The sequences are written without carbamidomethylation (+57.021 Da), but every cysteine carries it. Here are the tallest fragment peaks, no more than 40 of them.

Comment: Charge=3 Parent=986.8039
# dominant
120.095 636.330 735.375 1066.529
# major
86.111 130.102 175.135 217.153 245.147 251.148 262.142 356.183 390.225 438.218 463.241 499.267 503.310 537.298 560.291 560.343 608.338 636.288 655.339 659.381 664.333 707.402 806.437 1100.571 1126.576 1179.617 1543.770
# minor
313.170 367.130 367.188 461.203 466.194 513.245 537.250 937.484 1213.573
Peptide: AVAGEAHVPFFSMGGSSFIEMFVGLGASR (0.90)
Modified residues: none | Chemical formula: C134H200N34O38S2 | Monoisotopic mass: 2957.4204 Da | Matched intensity: 41% | Taxon: Helicobacter pylori
Ion assignments: 262.142 y2, 503.310 y5, 659.381 y7, 806.437 y8, 937.484 y9, 1066.529 y10, 1179.617 y11, 499.267 b6, 636.330 b7, 735.375 b8, 1126.576 b11, 1213.573 b12, 655.339 y12-NH3++

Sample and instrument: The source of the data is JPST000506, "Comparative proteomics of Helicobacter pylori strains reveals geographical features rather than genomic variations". The sample: organism: Helicobacter pylori. The proteins had been digested by trypsin.